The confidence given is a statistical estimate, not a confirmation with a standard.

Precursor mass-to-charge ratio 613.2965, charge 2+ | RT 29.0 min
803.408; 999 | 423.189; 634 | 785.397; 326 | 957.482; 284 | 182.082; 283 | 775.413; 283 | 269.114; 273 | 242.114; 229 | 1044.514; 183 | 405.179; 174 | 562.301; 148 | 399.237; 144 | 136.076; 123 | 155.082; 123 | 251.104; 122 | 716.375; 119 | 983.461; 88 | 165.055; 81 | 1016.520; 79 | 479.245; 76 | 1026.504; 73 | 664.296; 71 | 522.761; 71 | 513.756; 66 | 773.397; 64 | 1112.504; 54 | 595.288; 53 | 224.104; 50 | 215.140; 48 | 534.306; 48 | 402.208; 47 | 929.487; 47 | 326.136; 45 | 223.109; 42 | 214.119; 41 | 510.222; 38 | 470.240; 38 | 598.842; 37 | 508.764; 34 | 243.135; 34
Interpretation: IERYPGSPGSY
How sure: high
Share of listed intensity explained: 94% | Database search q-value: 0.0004 | From protein: Glutaminyl-peptide cyclotransferase (QPCT, Q16769) | Protein positions: 75-85 | Protein's organism: Homo sapiens | Measured neutral mass: 1224.578 Da | Order taken from the database: P5-G6
What each peak is:
136.076: imm Y
155.082: internal PG
182.082: y1
215.140: a2
224.104: internal PGS-H2O
242.114: internal PGS
243.135: b2
251.104: y2-H2O
269.114: y2
326.136: y3
399.237: b3
402.208: b7++
405.179: y4-H2O
423.189: y4
470.240: b9-H2O++
479.245: b9++
510.222: y5
513.756: b10-H2O++
522.761: b10++
534.306: a4
562.301: b4
664.296: y7
716.375: b6
775.413: a7
785.397: b7-H2O
803.408: b7
929.487: a9
957.482: b9
983.461: y9
1016.520: a10
1026.504: b10-H2O
1044.514: b10
1112.504: y10

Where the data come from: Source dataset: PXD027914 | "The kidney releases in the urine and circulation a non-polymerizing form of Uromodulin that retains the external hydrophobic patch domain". The specimen is from Homo sapiens. Proteolysis: chymotrypsin. MS/MS fragmentation: HCD.